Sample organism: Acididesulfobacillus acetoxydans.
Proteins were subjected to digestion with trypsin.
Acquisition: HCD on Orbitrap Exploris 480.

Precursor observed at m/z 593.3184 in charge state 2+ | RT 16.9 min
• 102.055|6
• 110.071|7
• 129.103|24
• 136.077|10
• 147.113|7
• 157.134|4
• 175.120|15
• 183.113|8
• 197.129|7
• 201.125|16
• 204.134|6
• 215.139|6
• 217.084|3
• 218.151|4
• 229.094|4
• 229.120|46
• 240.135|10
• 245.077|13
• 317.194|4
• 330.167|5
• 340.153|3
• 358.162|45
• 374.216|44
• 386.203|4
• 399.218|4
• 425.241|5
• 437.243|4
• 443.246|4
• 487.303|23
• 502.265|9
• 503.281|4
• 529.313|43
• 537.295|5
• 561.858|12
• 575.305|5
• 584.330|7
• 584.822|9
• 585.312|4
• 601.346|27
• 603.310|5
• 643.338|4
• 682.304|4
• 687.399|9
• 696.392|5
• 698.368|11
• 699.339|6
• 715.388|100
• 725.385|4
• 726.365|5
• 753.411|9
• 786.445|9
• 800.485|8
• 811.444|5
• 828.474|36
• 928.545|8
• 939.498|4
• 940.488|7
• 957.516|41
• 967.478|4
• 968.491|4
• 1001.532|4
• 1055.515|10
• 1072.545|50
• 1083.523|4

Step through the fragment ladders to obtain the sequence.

The 2+ precursor ion, m/z 593.3184, has neutral mass 1184.622 Da.

The y ions, taken from the C-terminus, build up from water plus a proton (19.018):
y1 175.120: +156.102 = R
y3 317.194: +142.074 = maybe A + A
y4 374.216: +57.022 = G
y5 487.303: +113.087 = L/I
y6 601.346: +114.043 = N
y7 715.388: +114.042 = N
y8 828.474: +113.086 = L/I
y9 957.516: +129.042 = E
y10 1072.545: +115.029 = D
Spacing between the final y ion and MH+: 113.08 = L/I

The b-ion series, read from the N-terminus, with a start of 1.007 (one proton):
b2 229.120: +228.113 = perhaps D + L/I, or E + V, or M + P (order unknown)
b3 358.162: +129.042 = E
b? 699.339: +341.177 = a gap, left open

These steps get as far as LDELNNLG{142.074}R, leaving the gaps open. L stands for leucine or isoleucine, which have the same mass.

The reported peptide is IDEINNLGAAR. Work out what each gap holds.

142.074: AA, 142.074 by calculation
The whole peptide comes to 1184.615 Da, against 1184.622 measured.

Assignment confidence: 99%
Labelled peaks: 715.388 -> y7, 1072.545 -> y10, 229.120 -> b2, 358.162 -> b3, 374.216 -> y4, 957.516 -> y9, 828.474 -> y8, 601.346 -> y6, 487.303 -> y5, 201.125 -> a2, 175.120 -> y1, 245.077 -> internal DE, 698.368 -> y7-NH3, 1055.515 -> y10-NH3, 102.055 -> immonium E, 699.339 -> b6, 330.167 -> a3, 811.444 -> y8-NH3, 682.304 -> b6-NH3, 229.094 -> internal NN, 317.194 -> y3, 939.498 -> y9-H2O, 217.084 -> internal DE-CO, 340.153 -> b3-H2O